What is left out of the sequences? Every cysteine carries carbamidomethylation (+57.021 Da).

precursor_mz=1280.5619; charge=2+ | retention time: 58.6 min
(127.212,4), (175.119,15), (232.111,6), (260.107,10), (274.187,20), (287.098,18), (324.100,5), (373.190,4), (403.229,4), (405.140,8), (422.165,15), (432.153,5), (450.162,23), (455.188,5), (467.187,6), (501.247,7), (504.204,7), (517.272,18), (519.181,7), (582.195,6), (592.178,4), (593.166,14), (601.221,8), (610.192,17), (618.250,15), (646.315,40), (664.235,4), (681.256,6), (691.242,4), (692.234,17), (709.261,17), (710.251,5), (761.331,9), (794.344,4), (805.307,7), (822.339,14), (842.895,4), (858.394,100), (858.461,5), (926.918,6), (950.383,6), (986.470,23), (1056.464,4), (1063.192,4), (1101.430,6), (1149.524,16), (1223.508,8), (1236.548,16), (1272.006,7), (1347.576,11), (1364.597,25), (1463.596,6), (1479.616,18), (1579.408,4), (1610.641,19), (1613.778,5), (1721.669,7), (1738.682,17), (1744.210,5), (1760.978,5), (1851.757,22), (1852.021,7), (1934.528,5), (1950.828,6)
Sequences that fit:
1. N(deam)GNYCVLQMDQSYKPDENEVR [weak, 60%]
2. NGN(deam)YCVLQMDQSYKPDENEVR [very weak, 35%]
The site of the modification is ambiguous.
From protein: Bifunctional purine biosynthesis protein ATIC (ATIC, P31939) | Position in protein: 359-379
Peak identities under the best match: y1 = 175.119, int(CV-CO) = 232.111, int(CV) = 260.107, y2 = 274.187, b3 = 287.098, int(YC) = 324.100, int(CVL) = 373.190, y3 = 403.229, a4 = 422.165, b4-H2O = 432.153, b4 = 450.162, int(CVLQ) = 501.247, y4 = 517.272, a5 = 582.195, b5-H2O = 592.178, b5-NH3 = 593.166, b5 = 610.192, y5 = 646.315, b6-NH3 = 692.234, b6 = 709.261, a7 = 794.344, b7 = 822.339, y7 = 858.394

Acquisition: The origin of the sample is Homo sapiens. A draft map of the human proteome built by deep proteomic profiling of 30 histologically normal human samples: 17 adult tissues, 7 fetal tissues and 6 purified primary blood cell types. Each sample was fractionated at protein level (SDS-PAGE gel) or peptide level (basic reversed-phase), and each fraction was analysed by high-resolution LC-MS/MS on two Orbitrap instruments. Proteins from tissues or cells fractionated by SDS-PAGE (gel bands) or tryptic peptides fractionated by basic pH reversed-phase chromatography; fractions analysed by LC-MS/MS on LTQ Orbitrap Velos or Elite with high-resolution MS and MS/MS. Recorded for this sample: clinical group: histologically normal; time: adult; material: ovary; extract: basic reversed-phase peptide fractionation; method: basic reversed-phase fractionation, LTQ Orbitrap Elite; fraction: 02. Peptides were produced with trypsin as the protease. Fragmentation = HCD.